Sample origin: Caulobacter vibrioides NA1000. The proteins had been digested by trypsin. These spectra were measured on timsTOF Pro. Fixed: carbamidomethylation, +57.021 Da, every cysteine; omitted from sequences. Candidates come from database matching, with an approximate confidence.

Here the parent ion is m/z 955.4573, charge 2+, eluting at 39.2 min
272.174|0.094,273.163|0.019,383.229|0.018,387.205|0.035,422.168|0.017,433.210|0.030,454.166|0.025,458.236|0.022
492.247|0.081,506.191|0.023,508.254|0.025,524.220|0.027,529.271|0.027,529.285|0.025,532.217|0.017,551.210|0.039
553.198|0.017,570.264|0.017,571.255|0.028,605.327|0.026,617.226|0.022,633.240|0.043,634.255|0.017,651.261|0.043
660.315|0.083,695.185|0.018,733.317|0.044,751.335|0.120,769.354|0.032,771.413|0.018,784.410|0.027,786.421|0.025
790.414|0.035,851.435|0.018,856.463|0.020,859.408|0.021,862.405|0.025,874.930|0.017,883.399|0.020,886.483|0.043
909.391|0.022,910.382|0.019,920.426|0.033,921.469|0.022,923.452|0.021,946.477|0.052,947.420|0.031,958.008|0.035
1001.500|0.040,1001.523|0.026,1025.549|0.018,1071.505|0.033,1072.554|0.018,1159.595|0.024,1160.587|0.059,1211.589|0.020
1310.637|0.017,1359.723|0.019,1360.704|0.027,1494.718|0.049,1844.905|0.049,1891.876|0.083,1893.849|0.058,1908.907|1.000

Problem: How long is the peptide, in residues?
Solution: It has 18 residues.

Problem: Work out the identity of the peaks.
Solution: 272.174 -> y2 | 387.205 -> y3 | 458.236 -> y4 | 529.271 -> y5 | 660.315 -> y6 | 886.483 -> y8 | 1001.500 -> y9 | 1072.554 -> y10 | 1159.595 -> y11 | 422.168 -> b4 | 551.210 -> b5 | 751.335 -> b7 | 909.391 -> b9 | 492.247 -> y9-H2O++ | 634.255 -> b6-H2O | 733.317 -> b7-H2O

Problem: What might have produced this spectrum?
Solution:
  YSGNETVSADILMAADPR (prob. 99%)

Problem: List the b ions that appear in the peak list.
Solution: b4, b5, b7 and b9.

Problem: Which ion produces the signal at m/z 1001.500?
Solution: The peak at m/z 1001.500 is the ion y9, which here means the last 9 residues (DILMAADPR), charge 1+.

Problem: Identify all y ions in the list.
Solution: y2, y3, y4, y5, y6, y8, y9, y10 and y11.

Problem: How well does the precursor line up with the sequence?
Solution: Referenced to the computed m/z of 955.4516, the error is +5.9 ppm.